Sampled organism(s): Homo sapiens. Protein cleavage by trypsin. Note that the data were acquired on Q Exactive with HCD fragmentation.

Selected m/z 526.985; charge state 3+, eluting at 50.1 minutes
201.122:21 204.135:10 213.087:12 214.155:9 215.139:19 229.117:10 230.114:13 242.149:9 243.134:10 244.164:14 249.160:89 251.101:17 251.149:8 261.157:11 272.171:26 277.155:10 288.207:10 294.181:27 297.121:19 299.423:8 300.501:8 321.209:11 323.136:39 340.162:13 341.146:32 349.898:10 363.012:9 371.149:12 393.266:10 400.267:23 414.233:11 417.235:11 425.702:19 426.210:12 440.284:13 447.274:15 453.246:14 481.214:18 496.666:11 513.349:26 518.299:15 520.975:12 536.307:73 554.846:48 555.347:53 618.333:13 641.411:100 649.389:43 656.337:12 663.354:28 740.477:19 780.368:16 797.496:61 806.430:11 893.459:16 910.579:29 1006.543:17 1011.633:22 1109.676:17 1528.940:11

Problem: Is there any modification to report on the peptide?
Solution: No modification to report.

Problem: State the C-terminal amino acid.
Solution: R, that is, arginine.

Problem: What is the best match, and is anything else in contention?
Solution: QTQLPTLGVGALKPR (very high, 99%)

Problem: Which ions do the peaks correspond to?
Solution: b2-17 213.087; b2 230.114; internal GAL 242.149; y2 272.171; y6^2 321.209; b3-18 340.162; b3-17 341.146; y3 400.267; y9-17^2 447.274; b4-18 453.246; y4 513.349; parent-18^3 520.975; y11^2 554.846; y11^2+i 555.347; y6 641.411; y7 740.477; y8 797.496; y9 910.579; y10 1011.633

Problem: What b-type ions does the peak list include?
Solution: b2.

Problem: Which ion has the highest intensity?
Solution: You are looking at y6 at m/z 641.411, which corresponds to the last 6 residues (GALKPR), charge 1+.